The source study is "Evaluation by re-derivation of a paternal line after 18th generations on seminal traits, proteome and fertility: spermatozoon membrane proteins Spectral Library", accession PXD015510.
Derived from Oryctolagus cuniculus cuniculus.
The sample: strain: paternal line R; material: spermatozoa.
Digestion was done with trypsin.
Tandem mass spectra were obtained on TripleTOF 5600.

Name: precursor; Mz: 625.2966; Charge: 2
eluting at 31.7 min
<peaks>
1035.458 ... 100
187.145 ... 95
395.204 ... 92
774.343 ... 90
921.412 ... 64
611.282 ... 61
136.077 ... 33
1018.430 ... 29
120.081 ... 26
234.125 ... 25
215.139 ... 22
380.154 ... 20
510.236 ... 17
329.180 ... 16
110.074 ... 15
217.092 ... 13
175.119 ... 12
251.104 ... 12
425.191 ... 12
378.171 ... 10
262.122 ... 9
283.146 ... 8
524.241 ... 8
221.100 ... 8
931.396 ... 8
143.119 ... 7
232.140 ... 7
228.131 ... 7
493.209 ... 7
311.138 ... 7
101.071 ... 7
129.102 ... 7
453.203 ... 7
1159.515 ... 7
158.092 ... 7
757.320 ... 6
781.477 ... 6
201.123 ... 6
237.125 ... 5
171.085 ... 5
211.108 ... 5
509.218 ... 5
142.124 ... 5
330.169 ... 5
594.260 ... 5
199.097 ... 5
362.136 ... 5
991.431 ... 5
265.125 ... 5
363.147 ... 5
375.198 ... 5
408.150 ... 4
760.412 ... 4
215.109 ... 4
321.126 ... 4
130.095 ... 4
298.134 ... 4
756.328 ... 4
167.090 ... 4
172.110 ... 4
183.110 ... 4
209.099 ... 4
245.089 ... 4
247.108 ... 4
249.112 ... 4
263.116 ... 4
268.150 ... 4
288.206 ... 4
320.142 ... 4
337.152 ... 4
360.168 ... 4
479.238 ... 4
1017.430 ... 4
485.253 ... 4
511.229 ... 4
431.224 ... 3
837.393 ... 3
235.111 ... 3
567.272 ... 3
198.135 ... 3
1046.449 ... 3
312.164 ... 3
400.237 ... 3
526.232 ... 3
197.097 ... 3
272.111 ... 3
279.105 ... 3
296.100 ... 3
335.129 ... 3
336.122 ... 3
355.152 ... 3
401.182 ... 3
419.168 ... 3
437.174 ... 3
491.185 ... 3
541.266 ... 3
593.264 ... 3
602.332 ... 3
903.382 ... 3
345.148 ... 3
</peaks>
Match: TLNFYTDYGR
P(correct): 99%
Molecular formula: C57H80N14O18
Calculated mass: 1248.5775 Da
Matched intensity: 63%
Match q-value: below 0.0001
Protein: Jacalin-type lectin domain-containing protein (LOC100346271, A0A5F9DRW1)
Neutral mass: 1248.579 Da
Order taken from the database: T1-L2
Peak labels:
120.08,immonium F
136.08,immonium Y
158.09,y1-NH3
175.12,y1
187.15,a2
215.14,b2
232.14,y2
283.15,int. FY-CO
311.14,int. FY
329.18,b3
336.12,int. DYG
395.20,y3
493.21,y4-NH3
510.24,y4
526.23,int. NFYT
593.26,y5-H2O
594.26,y5-NH3
611.28,y5
756.33,y6-H2O
757.32,y6-NH3
774.34,y6
921.41,y7
1018.43,y8-NH3
1035.46,y8